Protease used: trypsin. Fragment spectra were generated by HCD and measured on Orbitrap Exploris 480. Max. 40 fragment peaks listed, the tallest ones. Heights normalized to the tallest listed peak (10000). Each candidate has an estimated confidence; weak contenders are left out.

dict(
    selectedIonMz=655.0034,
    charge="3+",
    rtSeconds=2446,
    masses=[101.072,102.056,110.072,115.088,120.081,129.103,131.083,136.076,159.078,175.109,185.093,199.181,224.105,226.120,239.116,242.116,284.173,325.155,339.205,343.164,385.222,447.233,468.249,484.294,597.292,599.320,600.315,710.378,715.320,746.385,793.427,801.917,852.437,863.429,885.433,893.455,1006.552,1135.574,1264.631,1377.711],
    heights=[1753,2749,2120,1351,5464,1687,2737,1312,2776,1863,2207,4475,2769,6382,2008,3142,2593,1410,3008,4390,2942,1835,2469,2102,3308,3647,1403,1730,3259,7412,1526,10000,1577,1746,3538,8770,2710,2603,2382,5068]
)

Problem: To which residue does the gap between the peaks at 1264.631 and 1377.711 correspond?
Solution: Gap of 113.080 observed, consistent with residue mass 113.084 for leucine or isoleucine (L/I).

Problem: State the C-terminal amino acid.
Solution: K (lysine).

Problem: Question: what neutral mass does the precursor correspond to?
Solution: A neutral mass of 1961.988 Da follows from (m/z − 1.00728) × 3.

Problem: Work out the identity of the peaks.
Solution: 284.173 is y2; 385.222 is y3; 484.294 is y4; 599.320 is y5; 746.385 is y6; 893.455 is y7; 447.233 is y7++; 1006.552 is y8; 1135.574 is y9; 1264.631 is y10; 1377.711 is y11; 801.917 is y13++; 852.437 is y14++; 159.078 is b2; 129.103 is y1-H2O; 242.116 is b3-H2O; 343.164 is b4-H2O; 131.083 is a2; 226.120 is internal PQ; 239.116 is internal TH; 339.205 is internal PQL; 468.249 is internal PQLE; 597.292 is internal PQLEE; 710.378 is internal PQLEEI; 101.072 is immonium Q; 102.056 is immonium E; 110.072 is immonium H; 120.081 is immonium F

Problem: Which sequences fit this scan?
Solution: GTTTPQLEEIFFDVTHK
Confidence: 99%
Close rivals: nothing close

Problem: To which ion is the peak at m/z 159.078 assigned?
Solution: Peak at m/z 159.078, assigned b2: the first 2 residues (GT), charge 1+.

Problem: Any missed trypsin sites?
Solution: No site was missed.